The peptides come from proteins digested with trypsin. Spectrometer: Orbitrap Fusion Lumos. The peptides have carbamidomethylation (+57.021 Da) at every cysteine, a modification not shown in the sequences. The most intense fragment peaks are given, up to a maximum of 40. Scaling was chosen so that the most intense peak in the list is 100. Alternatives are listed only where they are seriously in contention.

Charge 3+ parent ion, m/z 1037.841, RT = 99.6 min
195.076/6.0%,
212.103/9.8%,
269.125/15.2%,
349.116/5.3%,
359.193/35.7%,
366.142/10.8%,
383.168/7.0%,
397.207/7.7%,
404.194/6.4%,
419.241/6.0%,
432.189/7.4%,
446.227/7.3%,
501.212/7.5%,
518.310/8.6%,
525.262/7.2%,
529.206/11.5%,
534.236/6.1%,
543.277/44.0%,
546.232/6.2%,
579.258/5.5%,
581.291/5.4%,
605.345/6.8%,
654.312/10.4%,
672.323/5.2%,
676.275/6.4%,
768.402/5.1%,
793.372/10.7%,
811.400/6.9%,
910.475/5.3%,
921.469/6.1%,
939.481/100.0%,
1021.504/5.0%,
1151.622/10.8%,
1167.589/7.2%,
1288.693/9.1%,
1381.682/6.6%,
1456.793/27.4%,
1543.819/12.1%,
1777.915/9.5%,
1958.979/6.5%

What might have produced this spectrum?
1) NPGNYFVDVEQAAYSPAHLVPGIEPSPDK (0.99)

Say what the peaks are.
195.08 (b2-NH3) | 212.10 (b2) | 269.13 (b3) | 359.19 (y3) | 366.14 (b4-NH3) | 383.17 (b4) | 397.21 (PGIE internal) | 419.24 (PAHL internal) | 432.19 (PGNY internal) | 446.23 (y4) | 518.31 (PAHLV internal) | 525.26 (y5-H2O) | 529.21 (b5-NH3) | 543.28 (y5) | 546.23 (b5) | 579.26 (PGNYF internal) | 581.29 (PGIEPS internal) | 654.31 (y6-H2O) | 672.32 (y6) | 676.28 (b6-NH3) | 921.47 (y9-H2O) | 939.48 (y9) | 1151.62 (y11) | 1288.69 (y12) | 1456.79 (y14) | 1543.82 (y15) | 1777.92 (y17) | 1958.98 (y19-H2O)

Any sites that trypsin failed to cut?
Missed sites: 0.

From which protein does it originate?
Catalase core domain-containing protein (g.15372, A0A1B6G2X4, Cuerna arida), residues 10 to 38.

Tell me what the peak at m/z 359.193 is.
Identity of m/z 359.193: y3 - the last 3 residues (PDK), charge 1+.